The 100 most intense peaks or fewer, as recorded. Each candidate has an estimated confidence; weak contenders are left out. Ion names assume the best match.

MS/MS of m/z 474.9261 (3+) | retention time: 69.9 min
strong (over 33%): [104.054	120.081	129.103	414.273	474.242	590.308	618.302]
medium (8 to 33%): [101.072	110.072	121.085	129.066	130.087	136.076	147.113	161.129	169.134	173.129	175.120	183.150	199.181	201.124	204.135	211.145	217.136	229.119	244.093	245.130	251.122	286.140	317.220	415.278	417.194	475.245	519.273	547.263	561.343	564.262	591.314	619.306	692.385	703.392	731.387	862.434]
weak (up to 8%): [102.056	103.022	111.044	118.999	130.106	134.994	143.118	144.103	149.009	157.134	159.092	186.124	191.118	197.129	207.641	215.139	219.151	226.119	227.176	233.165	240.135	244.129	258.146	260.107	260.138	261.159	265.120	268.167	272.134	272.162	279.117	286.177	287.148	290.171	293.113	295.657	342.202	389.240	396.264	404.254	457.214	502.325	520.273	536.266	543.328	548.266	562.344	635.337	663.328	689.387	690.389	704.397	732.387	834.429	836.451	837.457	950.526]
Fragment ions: F immonium 120.081 | y4 414.273 | y1-H2O 129.103 | b6 618.302 | a6 590.308 | M immonium 104.054 | y2 204.135 | y5 561.343 | b7 731.387 | a7 703.392 | b5 547.263 | y1 147.113 | y1-NH3 130.087 | y3 317.220 | a5 519.273 | a6 M+1 591.314 | b6 M+1 619.306 | F immonium M+1 121.085 | DGA internal 244.093 | y4 M+1 415.278 | y6 692.385 | b8 862.434 | PLG internal 268.167 | a7 M+1 704.397 | b7 M+1 732.387 | y2-H2O 186.124 | b2-NH3 287.148 | a8 834.429 | y5 M+1 562.344 | a5 M+1 520.273 | y4^2 207.641 | y4-H2O 396.264 | b5 M+1 548.266 | y1-H2O M+1 130.106
Top candidate: FRDGAALMFPLGK
Confidence in the match: firm
Molecular formula: C66H103N17O16S | Calculated mass: 1421.7489 Da | Mass error: +5.3 ppm | Intensity explained: 54% | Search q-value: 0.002 | Stretches of unproven order: F1-A5

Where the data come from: The study covers Candidatus Kuenenia stuttgartensis and Candidatus Brocadia sapporoensis. Conditions of this sample: material: enrichment culture biomass. Proteins were digested with trypsin. Tandem mass spectra were obtained on Q Exactive by means of HCD fragmentation.